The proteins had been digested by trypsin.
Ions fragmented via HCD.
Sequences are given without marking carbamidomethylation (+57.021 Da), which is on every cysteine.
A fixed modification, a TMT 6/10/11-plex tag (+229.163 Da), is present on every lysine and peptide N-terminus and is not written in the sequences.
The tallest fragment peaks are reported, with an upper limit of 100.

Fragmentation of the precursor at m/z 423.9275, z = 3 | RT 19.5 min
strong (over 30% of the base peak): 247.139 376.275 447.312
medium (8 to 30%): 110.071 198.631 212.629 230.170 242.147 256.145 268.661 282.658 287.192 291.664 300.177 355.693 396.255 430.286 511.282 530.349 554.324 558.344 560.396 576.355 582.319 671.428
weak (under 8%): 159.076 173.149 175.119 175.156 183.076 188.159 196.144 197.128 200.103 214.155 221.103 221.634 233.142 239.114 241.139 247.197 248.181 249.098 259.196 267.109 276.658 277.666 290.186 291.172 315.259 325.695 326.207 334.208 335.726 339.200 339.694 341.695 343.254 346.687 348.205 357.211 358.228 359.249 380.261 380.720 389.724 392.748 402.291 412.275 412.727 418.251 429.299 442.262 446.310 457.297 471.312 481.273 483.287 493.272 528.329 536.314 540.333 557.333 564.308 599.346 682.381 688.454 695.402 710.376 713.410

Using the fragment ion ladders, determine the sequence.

Converting the precursor at m/z 423.9275 (3+) to neutral mass gives 1268.761 Da.

From a start of water plus a proton (19.018), the y ions read from the C-terminal end:
y1 376.275: +357.257 = K(+229.16)
y2 447.312: +71.037 = A
y3 560.396: +113.084 = L/I
y4 688.454: +128.058 = Q
Going from the last y ion to the whole peptide (MH+): 581.31 = an unassigned stretch

Beginning at a proton (1.007), read the b ions from the N-terminus:
b1 287.192: +286.185 = G with the terminal +229.16
b3 511.282: +224.090 = a gap consistent with H + S
b4 582.319: +71.037 = A
b5 710.376: +128.057 = Q
From: last b ion; to: whole peptide (MH+ - H2O); difference: 541.38 = an unassigned stretch

Reading, N- to C-terminus: G[224.090]AQLAK (unresolved stretches are given as masses). L stands for leucine or isoleucine, which have the same mass.

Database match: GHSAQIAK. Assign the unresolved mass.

224.090 Da is HS, whose residues add up to 224.091.
Calculated mass 1268.761 Da; observed 1268.761 Da.

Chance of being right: 0.99
Ions assigned: 110.071 immonium H, 159.076 int(SA), 200.103 int(AQ), 212.629 b2++, 214.155 int(QI-CO), 230.170 tag ion, 242.147 int(QI), 247.139 b3-H2O++, 256.145 b3++, 259.196 a1, 282.658 b4-H2O++, 287.192 b1, 291.664 b4++, 346.687 b5-H2O++, 355.693 b5++, 359.249 y1-NH3, 376.275 y1, 396.255 a2, 418.251 parent-NH3+++, 429.299 y2-H2O, 430.286 y2-NH3, 447.312 y2, 483.287 a3, 493.272 b3-H2O, 511.282 b3, 554.324 a4, 560.396 y3, 564.308 b4-H2O, 582.319 b4, 671.428 y4-NH3, 682.381 a5, 688.454 y4, 710.376 b5